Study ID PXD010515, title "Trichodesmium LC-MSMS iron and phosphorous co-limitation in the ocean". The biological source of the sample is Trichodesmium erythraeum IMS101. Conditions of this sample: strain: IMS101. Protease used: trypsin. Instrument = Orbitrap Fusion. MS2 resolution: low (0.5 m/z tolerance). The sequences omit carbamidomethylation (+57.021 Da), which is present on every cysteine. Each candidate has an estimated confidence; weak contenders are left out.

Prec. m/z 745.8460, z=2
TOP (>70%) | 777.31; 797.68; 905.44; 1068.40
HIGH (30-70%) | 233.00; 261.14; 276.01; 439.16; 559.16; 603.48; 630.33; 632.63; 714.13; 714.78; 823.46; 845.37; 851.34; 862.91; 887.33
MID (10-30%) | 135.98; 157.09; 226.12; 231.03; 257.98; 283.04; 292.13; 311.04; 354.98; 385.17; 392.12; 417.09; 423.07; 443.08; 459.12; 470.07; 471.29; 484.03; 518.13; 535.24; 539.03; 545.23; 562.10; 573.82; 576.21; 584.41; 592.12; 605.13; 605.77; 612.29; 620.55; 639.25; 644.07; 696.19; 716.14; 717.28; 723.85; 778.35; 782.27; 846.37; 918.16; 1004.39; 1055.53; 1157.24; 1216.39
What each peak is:
Imm-Y: 135.98
y1-H2O: 157.09
b3-H2O: 257.98
b3: 276.01
b4: 423.07
y5: 559.16
y6: 630.33
b6-H2O: 696.19
b6: 714.13
y7: 777.31
y7 isotope: 778.35
y8: 905.44
y9: 1068.40
Sequence: SGMFYQFAGQQAR
Confidence: 99%
Also possible: none found
Mods: none
Formula: C66H95N19O19S
Calculated mass: 1489.6772 Da
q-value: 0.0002
Order not fixed by the main ion series: S1-M3, G9-R13